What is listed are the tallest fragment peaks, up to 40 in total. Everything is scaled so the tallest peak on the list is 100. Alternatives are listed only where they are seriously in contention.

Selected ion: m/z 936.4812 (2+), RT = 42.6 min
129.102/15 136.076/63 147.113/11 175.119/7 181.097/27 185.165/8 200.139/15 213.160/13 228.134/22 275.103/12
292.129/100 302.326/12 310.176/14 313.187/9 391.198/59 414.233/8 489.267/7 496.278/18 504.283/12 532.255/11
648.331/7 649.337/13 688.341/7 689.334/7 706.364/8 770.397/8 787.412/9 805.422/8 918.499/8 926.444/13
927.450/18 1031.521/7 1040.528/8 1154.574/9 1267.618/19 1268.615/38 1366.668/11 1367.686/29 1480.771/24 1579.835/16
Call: FQGPGPASVNSDILDLNK - uncertain, 60%
Measured neutral mass: 1870.948 Da
Annotated peaks: 129.102 y1-H2O, 147.113 y1, 489.267 y4, 770.397 y15++, 1031.521 y9, 1366.668 b14-NH3

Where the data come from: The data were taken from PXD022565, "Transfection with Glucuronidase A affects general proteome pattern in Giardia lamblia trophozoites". The material is from Giardia duodenalis assemblage B. Recorded for this sample: strain: WBC6; material: trophozoites; genotype: wild type (untransfected); medium: modified TYI-S-33. Protein digestion was performed with trypsin. The measurements used Q Exactive HF as the mass spectrometer and HCD for fragmentation.